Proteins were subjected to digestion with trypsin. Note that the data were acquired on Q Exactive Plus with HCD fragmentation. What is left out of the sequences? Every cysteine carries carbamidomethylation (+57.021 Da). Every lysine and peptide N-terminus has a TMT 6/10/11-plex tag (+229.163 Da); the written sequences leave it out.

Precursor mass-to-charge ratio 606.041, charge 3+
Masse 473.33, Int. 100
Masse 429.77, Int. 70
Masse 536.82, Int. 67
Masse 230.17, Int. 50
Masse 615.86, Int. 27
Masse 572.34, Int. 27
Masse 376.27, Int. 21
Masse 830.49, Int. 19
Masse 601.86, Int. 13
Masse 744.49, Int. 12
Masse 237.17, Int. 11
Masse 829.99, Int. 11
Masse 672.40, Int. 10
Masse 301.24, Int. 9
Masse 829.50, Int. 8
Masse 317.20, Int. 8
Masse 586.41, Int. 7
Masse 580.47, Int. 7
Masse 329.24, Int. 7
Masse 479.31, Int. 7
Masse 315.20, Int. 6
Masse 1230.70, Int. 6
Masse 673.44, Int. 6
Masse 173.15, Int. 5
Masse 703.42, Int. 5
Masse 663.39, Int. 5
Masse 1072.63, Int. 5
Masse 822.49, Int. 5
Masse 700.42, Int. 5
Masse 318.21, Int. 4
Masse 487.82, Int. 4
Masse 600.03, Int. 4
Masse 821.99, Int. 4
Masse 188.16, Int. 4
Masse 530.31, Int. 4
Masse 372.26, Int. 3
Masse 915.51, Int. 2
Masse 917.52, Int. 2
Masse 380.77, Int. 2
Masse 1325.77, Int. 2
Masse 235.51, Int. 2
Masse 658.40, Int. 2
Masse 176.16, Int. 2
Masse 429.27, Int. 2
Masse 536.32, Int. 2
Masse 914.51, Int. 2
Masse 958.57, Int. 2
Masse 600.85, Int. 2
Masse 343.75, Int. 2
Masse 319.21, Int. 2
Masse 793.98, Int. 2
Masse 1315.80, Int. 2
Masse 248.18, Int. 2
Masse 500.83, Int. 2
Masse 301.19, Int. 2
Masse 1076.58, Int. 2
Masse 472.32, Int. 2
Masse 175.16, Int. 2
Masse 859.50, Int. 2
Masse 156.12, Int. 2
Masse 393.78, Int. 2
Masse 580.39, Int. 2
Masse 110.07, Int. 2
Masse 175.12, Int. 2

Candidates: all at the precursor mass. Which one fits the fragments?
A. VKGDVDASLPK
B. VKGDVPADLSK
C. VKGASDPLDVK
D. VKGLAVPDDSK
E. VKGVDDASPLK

Final answer: A, VKGDVDASLPK. b and y ion matches: 18 for A, 8 for B, 4 for C, 4 for D and 14 for E.

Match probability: 99%
Fragment matches:
230.17	intact tag
237.17	y2++
301.24	a1
329.24	b1
343.75	b2++
372.26	b3++
376.27	y1
429.77	b4++
473.33	y2
479.31	b5++
530.31	int. KGD
536.82	b6++
572.34	b7++
586.41	y3
600.03	p-H2O+++
615.86	b8++
663.39	b9-H2O++
672.40	b9++
673.44	y4
859.50	y6
958.57	y7
1072.63	b6
1230.70	b8
1325.77	b9-H2O